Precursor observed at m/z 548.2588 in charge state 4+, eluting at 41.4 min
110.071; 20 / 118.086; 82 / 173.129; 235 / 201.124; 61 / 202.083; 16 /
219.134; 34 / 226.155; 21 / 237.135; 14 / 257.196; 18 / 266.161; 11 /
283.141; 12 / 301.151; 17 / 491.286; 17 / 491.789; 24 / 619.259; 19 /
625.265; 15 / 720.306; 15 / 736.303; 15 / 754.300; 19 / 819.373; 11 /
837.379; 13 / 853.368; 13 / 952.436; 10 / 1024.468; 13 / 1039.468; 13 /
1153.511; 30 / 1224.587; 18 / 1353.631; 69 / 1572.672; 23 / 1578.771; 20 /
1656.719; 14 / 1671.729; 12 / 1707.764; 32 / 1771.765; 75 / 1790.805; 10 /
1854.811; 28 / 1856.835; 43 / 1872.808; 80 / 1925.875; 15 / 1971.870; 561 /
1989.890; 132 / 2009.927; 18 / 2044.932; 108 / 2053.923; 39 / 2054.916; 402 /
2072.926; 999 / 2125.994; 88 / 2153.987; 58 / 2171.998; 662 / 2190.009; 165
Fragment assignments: 118.086 is y1, 219.134 is y2, 837.379 is y7, 1989.890 is y17, 201.124 is b2, 1224.587 is b11, 1353.631 is b12, 1578.771 is b14, 1856.835 is b16, 1971.870 is b17, 2072.926 is b18, 819.373 is y7-H2O, 1572.672 is y13-H2O, 1671.729 is y14-H2O, 1771.765 is y15-NH3, 2054.916 is b18-H2O, 173.129 is a2, 2044.932 is a18, 2190.009 is p, 202.083 is int NS, 226.155 is int PK, 237.135 is int VH, 266.161 is int HK, 283.141 is int NSV-H2O, 301.151 is int NSV, 619.259 is int PKMM(+15.99)D, 720.306 is int PKMM(+15.99)DT, 110.071 is Imm-H
Shortlist:
#1 SLNSVVHKEDDEPKMM(+15.99)DTV (toss-up)
#2 SLNSVVHKEDDEPKM(+15.99)MDTV (toss-up)
The peaks do not settle the modification site.
Source protein: Hsp90 co-chaperone Cdc37-like 1 (CDC37L1, Q7L3B6); Residues: 319-337; Species: Homo sapiens; Observed mass: 2189.006 Da

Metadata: The specimen is from Homo sapiens. Proteolytic digestion was not part of the sample preparation. For these measurements the instrument was Orbitrap Fusion.